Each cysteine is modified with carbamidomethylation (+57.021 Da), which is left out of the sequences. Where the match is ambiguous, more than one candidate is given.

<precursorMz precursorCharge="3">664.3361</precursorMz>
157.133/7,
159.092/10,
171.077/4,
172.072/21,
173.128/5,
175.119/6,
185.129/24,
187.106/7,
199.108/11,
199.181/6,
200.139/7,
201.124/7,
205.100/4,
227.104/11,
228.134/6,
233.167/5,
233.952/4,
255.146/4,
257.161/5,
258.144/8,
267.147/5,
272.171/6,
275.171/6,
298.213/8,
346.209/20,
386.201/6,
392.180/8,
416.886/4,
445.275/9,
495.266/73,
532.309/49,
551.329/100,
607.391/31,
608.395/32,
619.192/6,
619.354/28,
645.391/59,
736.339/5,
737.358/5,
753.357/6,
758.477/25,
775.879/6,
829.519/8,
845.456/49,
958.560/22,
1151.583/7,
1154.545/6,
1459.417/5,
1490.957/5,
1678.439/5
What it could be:
  GNLTACTWEEALISVAQK (prob. 0.99)
PTMs: only the fixed ones
Monoisotopic mass: 1989.9830 Da
Mass error: +1.8 ppm
Explained intensity: 34%
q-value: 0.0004
Source protein: NADH-ubiquinone oxidoreductase 75 kDa subunit, mitochondrial (NEMVEDRAFT_v1g226219, A7RI03)
Position in protein: 320-337
Measured neutral mass: 1989.986 Da
Order taken from the database: G1-N2, L3-T4, A5-E9, Q17-K18
Ion assignments: 275.171 is y2 +QK, 346.209 is y3 +A, 445.275 is y4 +V, 532.309 is y5 +S, 645.391 is y6 +I, 758.477 is y7 +L, 829.519 is y8 +A, 958.560 is y9 +E, 172.072 is b2 +GN, 386.201 is b4 +LT, 258.144 is y2-NH3, 267.147 is b3-H2O, 257.161 is a3, 298.213 is int. ALI, 159.092 is immonium W

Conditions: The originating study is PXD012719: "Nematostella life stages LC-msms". Source species: Nematostella vectensis. Proteins were cut into peptides with trypsin. Recorded on Q Exactive. Charge deconvolution was applied to those fragments whose charge was readable.